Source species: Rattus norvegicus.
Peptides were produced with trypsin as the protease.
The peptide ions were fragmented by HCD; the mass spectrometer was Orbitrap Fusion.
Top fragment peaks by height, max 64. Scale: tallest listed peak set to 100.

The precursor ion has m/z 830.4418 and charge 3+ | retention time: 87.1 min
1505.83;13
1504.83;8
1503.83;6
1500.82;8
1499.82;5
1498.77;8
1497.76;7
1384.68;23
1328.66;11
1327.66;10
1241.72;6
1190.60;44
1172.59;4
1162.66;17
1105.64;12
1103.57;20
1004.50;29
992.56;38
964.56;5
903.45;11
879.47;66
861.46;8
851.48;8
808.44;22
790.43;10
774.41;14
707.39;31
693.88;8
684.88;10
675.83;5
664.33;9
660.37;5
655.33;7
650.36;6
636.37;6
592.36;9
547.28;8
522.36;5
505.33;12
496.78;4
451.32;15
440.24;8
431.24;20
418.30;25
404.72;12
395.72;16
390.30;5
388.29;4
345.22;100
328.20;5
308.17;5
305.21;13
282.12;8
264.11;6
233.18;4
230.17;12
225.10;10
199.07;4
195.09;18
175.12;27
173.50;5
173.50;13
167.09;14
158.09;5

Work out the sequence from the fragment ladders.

The precursor, m/z 830.4418 with charge state 3+, has neutral mass 2488.304 Da.

y series, C-terminal residue first, counted from water plus a proton (19.018):
y1 175.12: +156.10 = R
y3 345.22: +170.10 = maybe A + V, or G + L/I; order not shown
y5 547.28: +202.06 = maybe A + M, or D + S; order not shown
y6 660.37: +113.09 = L/I
y7 774.41: +114.04 = N
y8 903.45: +129.04 = E
y9 1004.50: +101.05 = T
y10 1103.57: +99.07 = V
y11 1190.60: +87.03 = S
y12 1327.66: +137.06 = H
y13 1384.68: +57.02 = G
y14 1497.76: +113.08 = L/I
How far from the last y ion to MH+? 991.55 = an open gap

b ions in order from the N-terminus, measured from a proton (1.007):
b1 418.30: +417.29 = L/I with the terminal +304.21
b2 505.33: +87.03 = S
b3 592.36: +87.03 = S
b4 707.39: +115.03 = D
b5 808.44: +101.05 = T
b6 879.47: +71.03 = A
b7 992.56: +113.09 = L/I
b8 1105.64: +113.08 = L/I
b9 1162.66: +57.02 = G

Reading, N- to C-terminus: [+304.2071]-LSSDTALLGHSVTENL<202.06><170.10>R (unresolved stretches are given as masses). Mass does not tell L from I, so L stands for either.

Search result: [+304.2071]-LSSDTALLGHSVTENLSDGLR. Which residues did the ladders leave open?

SD weighs 202.059, for the gap of 202.06.
GL weighs 170.106, for the gap of 170.10.
The peptide's calculated mass is 2488.309 Da.

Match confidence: 99%
Ions assigned: y1-NH3 158.09, internal GH-CO 167.09, y1 175.12, internal GH 195.09, internal HS 225.10, internal GHS-H2O 264.11, internal GHS 282.12, intact tag 305.21, internal LGH 308.17, y3-NH3 328.20, y3 345.22, a1 390.30, b1 418.30, b2 505.33, y5 547.28, b3 592.36, b10++ 650.36, y12-H2O++ 655.33, y6 660.37, y12++ 664.33, b11-H2O++ 684.88, b11++ 693.88, b4 707.39, y7 774.41, b5-H2O 790.43, b5 808.44, a6 851.48, b6-H2O 861.46, b6 879.47, y8 903.45, a7 964.56, b7 992.56, y9 1004.50, y10 1103.57, b8 1105.64, b9 1162.66, y11-H2O 1172.59, y11 1190.60, y12 1327.66, y12 M+1 1328.66, y13 1384.68, y14 1497.76, y14 M+1 1498.77